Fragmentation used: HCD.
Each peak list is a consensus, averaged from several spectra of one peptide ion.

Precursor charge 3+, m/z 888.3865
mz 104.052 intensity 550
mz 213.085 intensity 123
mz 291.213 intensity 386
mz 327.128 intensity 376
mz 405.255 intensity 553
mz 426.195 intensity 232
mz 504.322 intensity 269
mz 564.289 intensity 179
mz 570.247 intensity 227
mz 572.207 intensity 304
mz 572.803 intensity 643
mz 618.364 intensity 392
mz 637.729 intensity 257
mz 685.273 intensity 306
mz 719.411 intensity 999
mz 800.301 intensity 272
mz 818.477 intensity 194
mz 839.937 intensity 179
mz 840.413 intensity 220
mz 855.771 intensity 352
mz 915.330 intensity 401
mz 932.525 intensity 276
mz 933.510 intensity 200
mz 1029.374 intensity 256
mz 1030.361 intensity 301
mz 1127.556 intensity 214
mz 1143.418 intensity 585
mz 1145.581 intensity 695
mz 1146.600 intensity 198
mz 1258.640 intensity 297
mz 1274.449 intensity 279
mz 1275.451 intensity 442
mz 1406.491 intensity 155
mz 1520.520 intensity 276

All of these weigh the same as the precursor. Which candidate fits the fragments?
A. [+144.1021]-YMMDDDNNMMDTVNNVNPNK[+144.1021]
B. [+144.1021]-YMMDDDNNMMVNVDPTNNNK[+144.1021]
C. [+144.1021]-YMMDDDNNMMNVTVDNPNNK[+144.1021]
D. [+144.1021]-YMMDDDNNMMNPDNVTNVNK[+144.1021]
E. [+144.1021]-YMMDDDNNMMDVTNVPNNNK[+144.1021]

D fits best. Ion types: b and y; matched: 11 for A, 10 for B, 11 for C, 16 for D and 11 for E.

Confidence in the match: near certain, 99%
Ion assignments:
immonium M	104.052
internal-PD	213.085
y1	291.213
internal-NPD	327.128
y2	405.255
internal-PDNV	426.195
y3	504.322
y9-NH3^2	564.289
b3	570.247
y9^2	572.803
y4	618.364
b4	685.273
y5	719.411
b5	800.301
y6	818.477
b6	915.330
y7	932.525
b7	1029.374
b7 isotope	1030.361
b8	1143.418
y10	1258.640
b9	1274.449